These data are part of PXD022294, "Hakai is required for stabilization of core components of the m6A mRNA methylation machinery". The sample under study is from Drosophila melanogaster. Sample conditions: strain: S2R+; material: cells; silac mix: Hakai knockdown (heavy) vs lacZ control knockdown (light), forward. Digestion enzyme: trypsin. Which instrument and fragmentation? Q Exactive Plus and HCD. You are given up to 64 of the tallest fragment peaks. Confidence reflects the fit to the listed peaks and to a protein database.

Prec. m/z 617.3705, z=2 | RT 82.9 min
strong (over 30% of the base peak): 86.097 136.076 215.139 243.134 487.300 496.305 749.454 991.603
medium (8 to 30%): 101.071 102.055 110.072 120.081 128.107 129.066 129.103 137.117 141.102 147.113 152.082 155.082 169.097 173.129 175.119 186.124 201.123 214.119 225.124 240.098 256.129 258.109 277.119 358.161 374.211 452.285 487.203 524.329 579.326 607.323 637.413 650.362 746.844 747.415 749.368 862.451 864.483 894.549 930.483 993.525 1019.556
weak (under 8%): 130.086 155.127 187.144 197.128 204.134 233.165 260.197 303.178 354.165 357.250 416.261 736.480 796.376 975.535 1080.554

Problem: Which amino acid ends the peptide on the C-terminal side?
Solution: The residue is lysine (K).

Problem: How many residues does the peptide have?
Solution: Residue count: 13.

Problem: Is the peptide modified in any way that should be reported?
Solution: Yes, record a heavy SILAC label on K13.

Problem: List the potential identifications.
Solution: LEPGTVLAGGIAK[Label:13C(6)15N(2)] [confident]

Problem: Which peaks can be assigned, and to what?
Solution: immonium L/I = 86.097 | immonium E = 102.055 | y1-18 = 137.117 | y1 = 155.127 | a2 = 215.139 | b2-18 = 225.124 | b2 = 243.134 | internal PGT = 256.129 | y11-18^2 = 487.300 | y11^2 = 496.305 | y6 = 524.329 | y7 = 637.413 | y8 = 736.480 | y10 = 894.549 | y11 = 991.603

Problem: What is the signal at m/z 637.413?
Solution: Assignment for m/z 637.413: y7, i.e. the last 7 residues (LAGGIAK), charge 1+.

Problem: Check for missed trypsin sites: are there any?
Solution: None.

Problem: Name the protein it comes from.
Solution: Hephaestus, isoform Y (heph, A0A0B4K6W9), residues 353 to 365.

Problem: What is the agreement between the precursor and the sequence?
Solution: Using the theoretical m/z of 617.3683, one obtains an error of +3.6 ppm.